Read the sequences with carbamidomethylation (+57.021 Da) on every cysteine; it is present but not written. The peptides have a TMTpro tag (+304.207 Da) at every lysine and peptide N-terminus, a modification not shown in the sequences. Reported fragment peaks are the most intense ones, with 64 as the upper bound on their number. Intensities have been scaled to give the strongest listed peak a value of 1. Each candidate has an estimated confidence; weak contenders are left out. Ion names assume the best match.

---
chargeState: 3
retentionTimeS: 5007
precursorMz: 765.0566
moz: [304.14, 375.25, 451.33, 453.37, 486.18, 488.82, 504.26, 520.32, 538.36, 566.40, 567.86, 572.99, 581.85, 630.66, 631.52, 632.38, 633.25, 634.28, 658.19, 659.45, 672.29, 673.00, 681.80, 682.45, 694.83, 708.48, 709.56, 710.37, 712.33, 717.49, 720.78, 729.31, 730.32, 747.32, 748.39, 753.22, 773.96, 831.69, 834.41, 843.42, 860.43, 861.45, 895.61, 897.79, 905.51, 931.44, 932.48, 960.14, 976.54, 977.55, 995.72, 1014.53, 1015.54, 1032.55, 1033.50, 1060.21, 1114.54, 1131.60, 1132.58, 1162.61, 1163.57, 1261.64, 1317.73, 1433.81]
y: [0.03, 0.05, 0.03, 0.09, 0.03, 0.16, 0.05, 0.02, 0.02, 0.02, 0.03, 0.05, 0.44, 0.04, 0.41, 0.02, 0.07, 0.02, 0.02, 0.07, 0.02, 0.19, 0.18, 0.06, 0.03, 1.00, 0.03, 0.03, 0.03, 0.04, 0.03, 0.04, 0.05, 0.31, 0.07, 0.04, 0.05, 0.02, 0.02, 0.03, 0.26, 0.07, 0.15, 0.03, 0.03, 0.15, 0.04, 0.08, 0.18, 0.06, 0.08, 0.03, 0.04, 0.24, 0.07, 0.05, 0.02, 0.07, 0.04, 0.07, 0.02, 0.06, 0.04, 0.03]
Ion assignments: 304.14 (y2), 375.25 (y3), 453.37 (b5++), 488.82 (b6++), 504.26 (y4), 520.32 (b2), 566.40 (y10++), 581.85 (b7++), 631.52 (b8++), 633.25 (y5), 634.28 (y5 M+1), 659.45 (y11++), 673.00 (b9-H2O++), 681.80 (b9++), 694.83 (y12++), 708.48 (b10-H2O++), 717.49 (b10++), 729.31 (y6-H2O), 747.32 (y6), 748.39 (y6 M+1), 773.96 (b11++), 834.41 (b4), 843.42 (y7-NH3), 860.43 (y7), 861.45 (y7 M+1), 895.61 (b13++), 905.51 (b5), 931.44 (y8), 932.48 (y8 M+1), 960.14 (b14++), 976.54 (b6), 977.55 (b6 M+1), 1014.53 (y9-H2O), 1032.55 (y9), 1033.50 (y9 M+1), 1060.21 (b16++), 1114.54 (y10-NH3), 1131.60 (y10), 1132.58 (y10 M+1), 1162.61 (b7), 1163.57 (b7 M+1), 1261.64 (b8), 1317.73 (y11), 1433.81 (b10)
Peptide call: SQWQAAWVTALNEEAER
Confidence: 0.99
Mods: only the fixed ones; Formula: C95[13C]7H154N26[15N]2O32; Calculated monoisotopic mass: 2292.1459 Da; Mass error: +0.9 ppm; Share of listed intensity explained: 88%; Cleavages seen: 14 of 16; From protein: C2 domain-containing protein 2 (C2CD2, Q9Y426); Organism: Homo sapiens; Observed mass: 2292.148 Da; Residues whose order the peaks leave open: S1-Q2, W3-Q4

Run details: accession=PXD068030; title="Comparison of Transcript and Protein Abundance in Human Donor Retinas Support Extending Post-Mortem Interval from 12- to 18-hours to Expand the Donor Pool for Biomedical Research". Sample: Homo sapiens. Conditions of this sample: material: retina (macular punch inferior to fovea); mixed in multiplex: post-mortem interval 12 h and 18 h, 7 donors; fraction: high pH fraction 27% acetonitrile. Proteins were digested with trypsin. Note that the data were acquired on Orbitrap Eclipse with CID fragmentation. The fragment scans are low resolution (about ±0.5 m/z).